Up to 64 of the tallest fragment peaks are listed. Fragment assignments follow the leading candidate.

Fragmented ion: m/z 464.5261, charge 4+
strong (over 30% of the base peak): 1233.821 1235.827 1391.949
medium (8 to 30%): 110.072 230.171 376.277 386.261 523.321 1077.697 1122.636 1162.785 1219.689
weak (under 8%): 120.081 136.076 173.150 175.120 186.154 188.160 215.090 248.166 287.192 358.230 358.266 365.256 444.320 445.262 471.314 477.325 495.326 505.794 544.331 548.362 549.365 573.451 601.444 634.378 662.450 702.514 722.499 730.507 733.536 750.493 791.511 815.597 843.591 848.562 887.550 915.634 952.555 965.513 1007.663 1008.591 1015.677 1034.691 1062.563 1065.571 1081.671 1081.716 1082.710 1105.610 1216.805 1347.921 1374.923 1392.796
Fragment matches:
376.277: y1 +K(tmt)
733.536: y2 +K(tmt)
848.562: y3 +D
1008.591: y4 +C(cam)
1122.636: y5 +N
1219.689: y6 +P
287.192: b1 +(tmt)-G
386.261: b2 +V
523.321: b3 +H
1105.610: y5-NH3
358.230: b5-H2O 2+
358.266: a2
495.326: a3
110.072: Imm-H
230.171: cleaved tag
Assignment: (tmt)-GVHIPNC(cam)DK(tmt)K(tmt), secure
Elemental formula: C73[13C]12H142N19[15N]3O21S | Monoisotopic mass: 1854.0754 Da | Backbone bonds with an ion: 9 of 9 | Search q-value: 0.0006 | Protein: Insulin-like growth factor-binding protein 3 (IGFBP3, P17936) | Species: Homo sapiens | Precursor neutral mass: 1854.075 Da

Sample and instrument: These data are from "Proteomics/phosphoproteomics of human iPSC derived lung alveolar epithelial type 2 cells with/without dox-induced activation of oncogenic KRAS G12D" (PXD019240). organism=Homo sapiens. Sample details: strain: iPSC line with NKX2-1 GFP and SFTPC tdTomato reporters; material: iPSC-derived alveolar epithelial type 2 cells; genotype: doxycycline-inducible KRAS G12D in AAVS1; extract: whole proteome; tmt mix: doxycycline vs vehicle. Digestion of the proteins employed trypsin. Tandem mass spectra were obtained on Q Exactive HF-X. Multiply charged fragments may be listed at their singly charged m/z, since the data were charge-deconvoluted.